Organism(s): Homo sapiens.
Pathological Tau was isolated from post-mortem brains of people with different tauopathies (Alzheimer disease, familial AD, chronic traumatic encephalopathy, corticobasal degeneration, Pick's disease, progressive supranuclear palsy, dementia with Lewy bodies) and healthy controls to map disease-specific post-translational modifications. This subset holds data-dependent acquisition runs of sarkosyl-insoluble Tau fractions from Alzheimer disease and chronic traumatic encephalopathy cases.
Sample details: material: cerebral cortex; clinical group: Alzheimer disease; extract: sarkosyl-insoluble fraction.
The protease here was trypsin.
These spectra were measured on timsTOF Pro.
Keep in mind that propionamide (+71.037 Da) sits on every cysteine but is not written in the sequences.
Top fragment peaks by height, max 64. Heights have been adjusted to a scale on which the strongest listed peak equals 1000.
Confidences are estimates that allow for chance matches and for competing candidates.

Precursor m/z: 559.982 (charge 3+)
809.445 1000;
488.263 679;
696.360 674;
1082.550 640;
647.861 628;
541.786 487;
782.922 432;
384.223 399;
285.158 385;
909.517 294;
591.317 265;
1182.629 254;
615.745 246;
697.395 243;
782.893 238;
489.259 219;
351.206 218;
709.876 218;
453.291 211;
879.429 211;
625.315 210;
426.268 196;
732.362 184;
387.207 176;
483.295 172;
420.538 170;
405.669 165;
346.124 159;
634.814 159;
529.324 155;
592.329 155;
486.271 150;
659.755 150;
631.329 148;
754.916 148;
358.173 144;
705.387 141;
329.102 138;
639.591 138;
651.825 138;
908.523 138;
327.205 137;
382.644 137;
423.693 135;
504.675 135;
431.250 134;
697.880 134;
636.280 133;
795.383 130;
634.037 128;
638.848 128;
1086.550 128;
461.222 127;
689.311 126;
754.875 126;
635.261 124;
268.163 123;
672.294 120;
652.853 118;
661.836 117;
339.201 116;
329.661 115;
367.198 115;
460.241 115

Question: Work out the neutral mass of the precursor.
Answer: Result 1676.924 Da; calc: (m/z − 1.00728) × 3.

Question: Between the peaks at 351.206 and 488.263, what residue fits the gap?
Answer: Spacing 137.057 -> histidine (H), residue mass 137.059.

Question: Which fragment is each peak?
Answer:
ion	m/z
y7	809.445
y4	488.263
y6	696.360
y9	1082.550
y11^2+	647.861
y9^2+	541.786
y14^2+	782.922
b4	384.223
b3	285.158
y10^2+	591.317
y12^2+	697.395
y3	351.206
y5	625.315
int(LVC)	387.207
y8	908.523
int(NVL)	327.205
b4-NH3	367.198

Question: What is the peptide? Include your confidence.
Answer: LGNVLVCVLAHHFGK (confident)